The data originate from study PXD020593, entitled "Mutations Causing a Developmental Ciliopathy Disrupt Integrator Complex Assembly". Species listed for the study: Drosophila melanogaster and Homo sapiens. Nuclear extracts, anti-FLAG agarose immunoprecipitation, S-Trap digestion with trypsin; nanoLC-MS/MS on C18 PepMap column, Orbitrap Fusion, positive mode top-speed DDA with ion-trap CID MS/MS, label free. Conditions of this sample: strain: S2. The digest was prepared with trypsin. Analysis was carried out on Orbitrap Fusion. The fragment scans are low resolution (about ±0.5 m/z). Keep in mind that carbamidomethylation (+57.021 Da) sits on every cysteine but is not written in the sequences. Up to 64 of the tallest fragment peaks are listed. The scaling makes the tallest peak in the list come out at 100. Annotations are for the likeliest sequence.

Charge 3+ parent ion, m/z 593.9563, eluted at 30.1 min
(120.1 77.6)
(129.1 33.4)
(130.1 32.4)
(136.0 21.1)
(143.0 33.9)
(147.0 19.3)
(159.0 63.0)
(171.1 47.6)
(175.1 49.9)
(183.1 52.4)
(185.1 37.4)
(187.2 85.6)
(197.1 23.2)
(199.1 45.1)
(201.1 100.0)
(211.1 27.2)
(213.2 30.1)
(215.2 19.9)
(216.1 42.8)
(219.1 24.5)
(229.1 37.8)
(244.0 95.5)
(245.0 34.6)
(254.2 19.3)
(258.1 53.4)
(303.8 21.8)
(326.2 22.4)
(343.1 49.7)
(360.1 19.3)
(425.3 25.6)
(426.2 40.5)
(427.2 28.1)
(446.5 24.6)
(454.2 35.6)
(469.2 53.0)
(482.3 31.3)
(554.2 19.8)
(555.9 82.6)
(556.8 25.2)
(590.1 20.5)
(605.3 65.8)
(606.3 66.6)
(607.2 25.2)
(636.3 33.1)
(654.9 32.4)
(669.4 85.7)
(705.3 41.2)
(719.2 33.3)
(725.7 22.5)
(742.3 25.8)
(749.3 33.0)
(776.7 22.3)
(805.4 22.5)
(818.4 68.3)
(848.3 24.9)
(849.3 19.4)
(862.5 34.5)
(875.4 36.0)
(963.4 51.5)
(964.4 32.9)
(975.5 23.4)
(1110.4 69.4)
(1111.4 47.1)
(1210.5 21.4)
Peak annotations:
  120.1 imm. F
  136.0 imm. Y
  159.0 imm. W
  175.1 y1
  201.1 a2
  211.1 b2-18
  229.1 b2
  258.1 a3
  303.8 y4(2+)
  360.1 y5(2+)
  454.2 b4-18
  469.2 y3
  482.3 y7(2+)
  554.2 b5-17
  555.9 y8(2+)
  605.3 y9(2+)
  606.3 y4
  607.2 y4 isotope
  654.9 y10(2+)
  719.2 y5
  776.7 y12(2+)
  848.3 y6
  963.4 y7
  964.4 y7 isotope
  1110.4 y8
  1111.4 y8 isotope
ID: EVGWVVFDEIHYMR (confidence 99%)
Mass error: +1.1 ppm | Matched intensity: 46% | Bond coverage: 10 of 13 | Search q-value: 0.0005